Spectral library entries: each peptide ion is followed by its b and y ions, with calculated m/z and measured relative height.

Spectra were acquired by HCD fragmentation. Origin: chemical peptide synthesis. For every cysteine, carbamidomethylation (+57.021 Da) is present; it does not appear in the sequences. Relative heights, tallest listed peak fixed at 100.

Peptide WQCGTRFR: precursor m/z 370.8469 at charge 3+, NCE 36
(175.119 m/z, 100) <y1>
(239.648 m/z, 2) <y3 2+>
(290.172 m/z, 9) <y4 2+>
(318.682 m/z, 33) <y5 2+>
(322.187 m/z, 75) <y2>
(398.698 m/z, 49) <y6 2+>
(462.727 m/z, 32) <y7 2+>
(636.358 m/z, 8) <y5>
(796.388 m/z, 2) <y6>

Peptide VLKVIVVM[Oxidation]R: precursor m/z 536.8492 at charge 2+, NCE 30
(175.119 m/z, 12) <y1>
(213.160 m/z, 20) <b2>
(341.255 m/z, 20) <b3>
(421.223 m/z, 12) <y3>
(430.773 m/z, 100) <y7 2+>
(440.323 m/z, 46) <b4>
(487.315 m/z, 16) <y8 2+>
(520.291 m/z, 30) <y4>
(553.407 m/z, 9) <b5>
(633.375 m/z, 95) <y5>
(652.476 m/z, 2) <b6>
(732.444 m/z, 94) <y6>
(860.539 m/z, 44) <y7>

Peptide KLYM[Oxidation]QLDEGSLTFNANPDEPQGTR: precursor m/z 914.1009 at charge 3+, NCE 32
(175.119 m/z, 7) <y1>
(242.186 m/z, 3) <b2>
(276.167 m/z, 3) <y2>
(333.188 m/z, 7) <y3>
(405.250 m/z, 4) <b3>
(450.215 m/z, 16) <y8 2+>
(461.247 m/z, 2) <y4>
(507.236 m/z, 3) <y9 2+>
(519.252 m/z, 2) <b8 2+>
(547.763 m/z, 2) <b9 2+>
(552.285 m/z, 2) <b4>
(558.299 m/z, 60) <y5>
(591.279 m/z, 4) <b10 2+>
(673.310 m/z, 2) <y12 2+>
(680.344 m/z, 6) <b5>
(687.342 m/z, 39) <y6>
(698.345 m/z, 8) <b12 2+>
(793.428 m/z, 10) <b6>
(802.369 m/z, 12) <y7>
(864.419 m/z, 9) <b15 2+>
(899.422 m/z, 100) <y8>
(908.455 m/z, 14) <b7>
(1013.465 m/z, 34) <y9>
(1037.497 m/z, 9) <b8>
(1084.502 m/z, 19) <y10>
(1094.519 m/z, 9) <b9>
(1181.551 m/z, 16) <b10>
(1198.545 m/z, 17) <y11>
(1294.635 m/z, 7) <b11>
(1345.613 m/z, 8) <y12>
(1395.682 m/z, 5) <b12>
(1446.661 m/z, 4) <y13>

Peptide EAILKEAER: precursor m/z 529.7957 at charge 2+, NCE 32
(175.119 m/z, 19) <y1>
(201.087 m/z, 56) <b2>
(304.162 m/z, 4) <y2>
(314.171 m/z, 34) <b3>
(316.672 m/z, 14) <y5 2+>
(373.214 m/z, 23) <y6 2+>
(375.199 m/z, 19) <y3>
(427.255 m/z, 3) <b4>
(429.756 m/z, 26) <y7 2+>
(465.274 m/z, 25) <y8 2+>
(504.241 m/z, 60) <y4>
(555.350 m/z, 1) <b5>
(632.336 m/z, 100) <y5>
(684.393 m/z, 3) <b6>
(745.420 m/z, 95) <y6>
(755.430 m/z, 1) <b7>
(858.504 m/z, 22) <y7>
(884.472 m/z, 2) <b8>
(929.541 m/z, 3) <y8>

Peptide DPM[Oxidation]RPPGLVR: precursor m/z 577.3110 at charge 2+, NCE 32
(175.119 m/z, 9) <y1>
(213.087 m/z, 1) <b2>
(319.703 m/z, 1) <y6 2+>
(384.179 m/z, 1) <b7 2+>
(397.753 m/z, 1) <y7 2+>
(440.721 m/z, 1) <b8 2+>
(471.271 m/z, 1) <y8 2+>
(516.224 m/z, 1) <b4>
(519.797 m/z, 100) <y9 2+>
(541.346 m/z, 1) <y5>
(638.398 m/z, 12) <y6>
(880.435 m/z, 1) <b8>
(979.503 m/z, 1) <b9>

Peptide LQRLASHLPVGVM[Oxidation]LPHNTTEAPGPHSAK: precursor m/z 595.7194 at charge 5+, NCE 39
(147.113 m/z, 35) <y1>
(218.150 m/z, 7) <y2>
(242.150 m/z, 9) <b2>
(270.150 m/z, 14) <y5 2+>
(305.182 m/z, 25) <y3>
(347.188 m/z, 55) <y7 2+>
(382.706 m/z, 5) <y8 2+>
(398.251 m/z, 8) <b3>
(403.735 m/z, 100) <b7 2+>
(442.241 m/z, 18) <y4>
(460.277 m/z, 35) <b8 2+>
(508.804 m/z, 5) <b9 2+>
(539.294 m/z, 36) <y5>
(582.372 m/z, 20) <b5>
(586.849 m/z, 18) <b11 2+>
(596.315 m/z, 72) <y6>
(636.383 m/z, 8) <b12 2+>
(669.404 m/z, 87) <b6>
(673.826 m/z, 6) <y13 2+>
(693.368 m/z, 85) <y7>
(722.352 m/z, 20) <y14 2+>
(764.405 m/z, 22) <y8>
(806.463 m/z, 79) <b7>
(852.412 m/z, 8) <y16 2+>
(893.448 m/z, 7) <y9>
(919.547 m/z, 48) <b8>
(930.457 m/z, 9) <y18 2+>
(994.495 m/z, 6) <y10>
(1095.543 m/z, 8) <y11>
(1209.586 m/z, 9) <y12>
(1443.698 m/z, 9) <y14>

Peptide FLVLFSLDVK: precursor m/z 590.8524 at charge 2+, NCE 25
(147.113 m/z, 4) <y1>
(246.181 m/z, 6) <y2>
(261.160 m/z, 72) <b2>
(360.228 m/z, 29) <b3>
(361.208 m/z, 5) <y3>
(460.776 m/z, 6) <y8 2+>
(473.312 m/z, 6) <b4>
(474.292 m/z, 5) <y4>
(561.324 m/z, 17) <y5>
(620.381 m/z, 1) <b5>
(708.393 m/z, 49) <y6>
(821.477 m/z, 63) <y7>
(920.545 m/z, 100) <y8>
(935.524 m/z, 1) <b8>
(1033.629 m/z, 8) <y9>
(1034.592 m/z, 1) <b9>

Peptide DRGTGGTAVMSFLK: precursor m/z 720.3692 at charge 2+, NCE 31
(147.113 m/z, 79) <y1>
(260.197 m/z, 57) <y2>
(358.670 m/z, 10) <b8 2+>
(407.265 m/z, 27) <y3>
(408.204 m/z, 35) <b9 2+>
(473.724 m/z, 7) <b10 2+>
(494.297 m/z, 22) <y4>
(517.240 m/z, 24) <b11 2+>
(625.338 m/z, 30) <y5>
(662.856 m/z, 100) <y13 2+>
(716.332 m/z, 41) <b8>
(815.401 m/z, 63) <b9>
(946.441 m/z, 36) <b10>
(1010.534 m/z, 10) <y10>
(1033.473 m/z, 48) <b11>
(1168.603 m/z, 17) <y12>
(1180.542 m/z, 78) <b12>
(1293.626 m/z, 49) <b13>